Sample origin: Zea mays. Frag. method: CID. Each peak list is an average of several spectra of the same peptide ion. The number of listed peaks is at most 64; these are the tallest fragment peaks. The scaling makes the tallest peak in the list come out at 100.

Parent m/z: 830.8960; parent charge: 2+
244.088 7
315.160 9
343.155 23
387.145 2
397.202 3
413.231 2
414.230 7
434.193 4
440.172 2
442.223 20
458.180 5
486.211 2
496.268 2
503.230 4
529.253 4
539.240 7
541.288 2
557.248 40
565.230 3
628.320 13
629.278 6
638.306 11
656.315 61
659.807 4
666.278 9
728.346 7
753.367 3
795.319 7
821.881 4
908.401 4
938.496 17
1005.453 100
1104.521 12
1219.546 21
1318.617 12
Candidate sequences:
1. GDAVVDVPLETMGDSR (near certain, 99%)
Matched intensity: 90%
Bond coverage: 10 of 15
Annotation: y9 = 1005.45, b7 = 656.32, b6 = 557.25, b4 = 343.16, y11 = 1219.55, b5 = 442.22, a7 = 628.32, y10 = 1104.52, y12 = 1318.62, b7-H2O = 638.31, a4 = 315.16, y6 = 666.28, a5 = 414.23, b3 = 244.09, b6-H2O = 539.24, y7 = 795.32, int PLETMG = 629.28, a6 = 529.25, y4 = 434.19, prec-H2O(2+) = 821.88, y9(2+) = 503.23, y8 = 908.40, y12(2+) = 659.81, y5 = 565.23, b8 = 753.37, int VVDV = 413.23